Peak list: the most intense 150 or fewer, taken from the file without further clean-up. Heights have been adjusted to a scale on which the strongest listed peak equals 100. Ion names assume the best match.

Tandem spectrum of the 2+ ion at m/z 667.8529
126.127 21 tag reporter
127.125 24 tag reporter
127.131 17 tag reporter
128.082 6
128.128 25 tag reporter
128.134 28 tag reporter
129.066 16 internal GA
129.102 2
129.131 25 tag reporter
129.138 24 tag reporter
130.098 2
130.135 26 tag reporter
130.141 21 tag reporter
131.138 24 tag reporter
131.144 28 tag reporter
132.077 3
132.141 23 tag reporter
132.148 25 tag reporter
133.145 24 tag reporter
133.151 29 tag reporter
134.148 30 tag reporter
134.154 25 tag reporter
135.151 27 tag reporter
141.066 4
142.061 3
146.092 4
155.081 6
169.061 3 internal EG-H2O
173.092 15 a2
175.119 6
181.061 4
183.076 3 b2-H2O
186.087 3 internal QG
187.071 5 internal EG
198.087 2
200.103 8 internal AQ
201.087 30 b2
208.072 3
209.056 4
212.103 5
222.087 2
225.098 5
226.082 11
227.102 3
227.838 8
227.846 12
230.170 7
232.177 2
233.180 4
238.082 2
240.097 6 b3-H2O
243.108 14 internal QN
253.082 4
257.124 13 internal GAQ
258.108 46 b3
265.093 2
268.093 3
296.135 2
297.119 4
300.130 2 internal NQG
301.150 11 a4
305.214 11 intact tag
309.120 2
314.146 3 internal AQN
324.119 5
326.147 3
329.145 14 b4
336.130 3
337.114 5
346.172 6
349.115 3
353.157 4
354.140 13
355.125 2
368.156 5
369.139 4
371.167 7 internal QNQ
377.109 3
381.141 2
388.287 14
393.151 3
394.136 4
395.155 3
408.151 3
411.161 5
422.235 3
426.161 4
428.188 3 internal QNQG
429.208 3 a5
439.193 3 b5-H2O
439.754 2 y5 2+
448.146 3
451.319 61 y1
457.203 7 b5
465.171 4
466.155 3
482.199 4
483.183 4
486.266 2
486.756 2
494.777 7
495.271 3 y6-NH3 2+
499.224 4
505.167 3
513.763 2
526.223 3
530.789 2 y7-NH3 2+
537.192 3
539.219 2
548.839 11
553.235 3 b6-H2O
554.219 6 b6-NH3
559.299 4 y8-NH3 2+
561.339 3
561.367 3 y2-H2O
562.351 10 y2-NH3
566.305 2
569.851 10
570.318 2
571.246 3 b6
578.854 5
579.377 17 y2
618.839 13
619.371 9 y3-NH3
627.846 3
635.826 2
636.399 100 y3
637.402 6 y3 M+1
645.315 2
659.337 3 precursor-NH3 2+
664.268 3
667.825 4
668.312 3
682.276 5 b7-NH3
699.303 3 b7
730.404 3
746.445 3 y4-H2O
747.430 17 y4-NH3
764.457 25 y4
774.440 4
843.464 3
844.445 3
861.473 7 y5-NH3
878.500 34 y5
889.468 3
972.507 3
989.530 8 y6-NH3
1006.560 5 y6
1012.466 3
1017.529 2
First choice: AEGAQNQGQK[+304.2071]
Certainty: very strong
Modified residues: a TMTpro tag on K10; Mass error: +0.1 ppm; Explained intensity: 74%; Bond coverage: 8 of 9; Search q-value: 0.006; Taxon: Homo sapiens; Observed mass: 1333.691 Da; Stretches of unproven order: A1-E2

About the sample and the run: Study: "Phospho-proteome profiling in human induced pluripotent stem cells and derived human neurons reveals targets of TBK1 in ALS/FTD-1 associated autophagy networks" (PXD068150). Organism(s): Homo sapiens. Sample details: method: TMTpro 18-plex, Orbitrap HCD MS2. Protein digestion was performed with trypsin. The experiment used HCD for fragmentation.